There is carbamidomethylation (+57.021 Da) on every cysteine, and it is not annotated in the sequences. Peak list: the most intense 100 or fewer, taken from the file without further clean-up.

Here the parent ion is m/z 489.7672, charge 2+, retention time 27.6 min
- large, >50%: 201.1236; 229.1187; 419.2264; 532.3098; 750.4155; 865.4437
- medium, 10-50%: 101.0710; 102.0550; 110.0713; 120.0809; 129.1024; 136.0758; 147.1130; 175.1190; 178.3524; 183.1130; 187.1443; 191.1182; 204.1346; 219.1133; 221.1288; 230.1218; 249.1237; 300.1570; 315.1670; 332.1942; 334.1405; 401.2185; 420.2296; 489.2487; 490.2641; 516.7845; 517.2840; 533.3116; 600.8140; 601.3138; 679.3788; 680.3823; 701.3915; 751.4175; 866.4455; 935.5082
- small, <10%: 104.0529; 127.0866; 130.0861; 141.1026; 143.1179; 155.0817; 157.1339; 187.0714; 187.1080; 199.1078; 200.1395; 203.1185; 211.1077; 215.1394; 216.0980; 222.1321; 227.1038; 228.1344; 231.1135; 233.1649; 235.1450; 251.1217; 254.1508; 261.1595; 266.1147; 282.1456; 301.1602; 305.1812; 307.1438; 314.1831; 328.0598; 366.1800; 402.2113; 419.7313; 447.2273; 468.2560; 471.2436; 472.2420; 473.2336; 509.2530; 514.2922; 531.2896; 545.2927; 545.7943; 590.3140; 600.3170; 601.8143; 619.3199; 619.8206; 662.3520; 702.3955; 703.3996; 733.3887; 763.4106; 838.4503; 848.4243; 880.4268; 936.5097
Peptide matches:
1. LDAFLSQGK (prob. 0.99)
Theoretical neutral mass: 977.5182 Da; Error: +1.7 ppm; Matched intensity: 59%; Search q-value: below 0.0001; Observed mass: 977.520 Da; Order not shown by the fragments: none
Fragment matches: 101.0710 immonium Q, 120.0809 immonium F, 129.1024 y1-H2O, 130.0861 y1-NH3, 147.1130 y1, 187.0714 internal-DA, 187.1080 y2-NH3, 191.1182 internal-AF-CO, 201.1236 a2, 204.1346 y2, 211.1077 b2-H2O, 216.0980 internal-SQ, 219.1133 internal-AF, 229.1187 b2, 230.1218 b2 isotope, 233.1649 internal-FL-CO, 261.1595 internal-FL, 282.1456 b3-H2O, 300.1570 b3, 301.1602 b3 isotope, 314.1831 y3-H2O, 315.1670 y3-NH3, 332.1942 y3, 334.1405 internal-DAF, 401.2185 y4-H2O, 419.2264 y4, 420.2296 y4 isotope, 447.2273 b4, 532.3098 y5, 533.3116 y5 isotope, 662.3520 y6-NH3, 679.3788 y6, 680.3823 y6 isotope, 733.3887 y7-NH3, 750.4155 y7, 751.4175 y7 isotope, 848.4243 y8-NH3, 865.4437 y8, 866.4455 y8 isotope

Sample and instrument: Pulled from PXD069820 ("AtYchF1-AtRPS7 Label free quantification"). This sample is of Arabidopsis thaliana origin. The proteins were cleaved with trypsin. Setup: Orbitrap Fusion Lumos, HCD.